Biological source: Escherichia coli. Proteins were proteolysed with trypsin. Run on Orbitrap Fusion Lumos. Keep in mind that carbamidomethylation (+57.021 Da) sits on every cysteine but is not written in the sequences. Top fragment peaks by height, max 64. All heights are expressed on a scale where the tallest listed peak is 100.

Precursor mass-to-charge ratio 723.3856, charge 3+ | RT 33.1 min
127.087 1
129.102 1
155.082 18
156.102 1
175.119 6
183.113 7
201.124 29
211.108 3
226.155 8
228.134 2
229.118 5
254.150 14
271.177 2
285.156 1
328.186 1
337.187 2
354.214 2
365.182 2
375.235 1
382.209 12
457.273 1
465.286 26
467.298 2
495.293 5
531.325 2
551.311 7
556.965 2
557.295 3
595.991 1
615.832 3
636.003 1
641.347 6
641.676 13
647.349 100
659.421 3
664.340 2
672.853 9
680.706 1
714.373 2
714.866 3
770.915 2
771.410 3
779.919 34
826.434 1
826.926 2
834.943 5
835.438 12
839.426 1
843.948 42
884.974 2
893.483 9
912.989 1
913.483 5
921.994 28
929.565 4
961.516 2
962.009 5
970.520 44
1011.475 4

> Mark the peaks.
175.119: y1, 375.235: y3, 531.325: y5, 659.421: y6, 929.565: y8, 465.286: y8++, 551.311: y10++, 615.832: y11++, 672.853: y12++, 779.919: y14++, 843.948: y15++, 893.483: y16++, 921.994: y17++, 970.520: y18++, 647.349: y18+++, 229.118: b2, 271.177: y2-NH3, 457.273: y4-NH3, 664.340: y12-NH3++, 714.373: y13-H2O++, 714.866: y13-NH3++, 770.915: y14-H2O++, 771.410: y14-NH3++, 834.943: y15-H2O++, 835.438: y15-NH3++, 884.974: y16-NH3++, 912.989: y17-H2O++, 913.483: y17-NH3++, 961.516: y18-H2O++, 962.009: y18-NH3++, 211.108: b2-H2O, 365.182: b4-H2O, 201.124: a2, 127.087: internal-PG-CO, 155.082: internal-PG, 228.134: internal-VQ, 254.150: internal-VPG, 285.156: internal-GVQ, 382.209: internal-PGVQ, 495.293: internal-PGVQL

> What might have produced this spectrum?
EVPGVQLTNEGDNRKGVSIR
Conf.: confident
Other contenders: n/a